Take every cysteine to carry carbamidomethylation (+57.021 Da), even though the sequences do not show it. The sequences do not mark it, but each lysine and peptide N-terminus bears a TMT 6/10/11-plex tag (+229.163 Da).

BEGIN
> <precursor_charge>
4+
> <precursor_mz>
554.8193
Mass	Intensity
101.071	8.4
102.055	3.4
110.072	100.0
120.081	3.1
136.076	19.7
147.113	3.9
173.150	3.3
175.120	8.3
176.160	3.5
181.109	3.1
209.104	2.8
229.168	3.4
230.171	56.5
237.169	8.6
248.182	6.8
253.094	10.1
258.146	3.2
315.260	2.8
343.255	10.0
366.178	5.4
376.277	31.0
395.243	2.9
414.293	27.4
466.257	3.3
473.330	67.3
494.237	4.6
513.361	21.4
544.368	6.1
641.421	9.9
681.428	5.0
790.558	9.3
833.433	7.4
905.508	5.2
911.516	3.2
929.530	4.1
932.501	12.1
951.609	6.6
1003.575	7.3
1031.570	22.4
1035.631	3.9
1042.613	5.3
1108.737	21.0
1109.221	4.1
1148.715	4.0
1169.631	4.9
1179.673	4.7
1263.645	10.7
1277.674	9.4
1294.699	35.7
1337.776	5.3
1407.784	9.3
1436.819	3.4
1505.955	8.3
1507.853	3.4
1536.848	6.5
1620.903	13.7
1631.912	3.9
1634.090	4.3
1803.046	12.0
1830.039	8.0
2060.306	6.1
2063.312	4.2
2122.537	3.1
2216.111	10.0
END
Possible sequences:
1) LAVQNSSLHDIQHAPK - almost certain, 99%
Elemental formula: C92[13C]8H164N26[15N]2O28 | Error: +0.1 ppm | Matched intensity: 62% | Backbone bonds with an ion: 13 of 15 | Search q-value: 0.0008 | Protein match: TATA-binding protein-associated factor 172 (BTAF1, O14981) | Location: 1600-1615 | Taxon: Homo sapiens | Stretches of unproven order: N5-S7
Assigned peaks: 110.072 is imm. H, 473.330 is y2, 230.171 is whole tag, 1294.699 is b10, 376.277 is y1, 414.293 is b2, 513.361 is b3, 253.094 is internal-HD, 343.255 is b1, 641.421 is b4, 1277.674 is b10-17, 1407.784 is b11, 237.169 is y2(2+), 101.071 is imm. Q, 544.368 is y3, 366.178 is internal-LHD, 1042.613 is b8, 681.428 is y4, 1179.673 is b9, 494.237 is internal-HDIQ, 929.530 is b7, 911.516 is b7-18, 181.109 is internal-HA-28, 209.104 is internal-HA, 315.260 is a1

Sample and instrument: The sample originates from Homo sapiens. The sample: strain: iPSC line with NKX2-1 GFP and SFTPC tdTomato reporters; material: iPSC-derived alveolar epithelial type 2 cells; genotype: doxycycline-inducible KRAS G12D in AAVS1; extract: whole proteome; tmt mix: doxycycline vs vehicle. Proteins were cut into peptides with trypsin. Instrument = Q Exactive HF-X. The software merged each recognised isotope cluster into one peak at charge 1.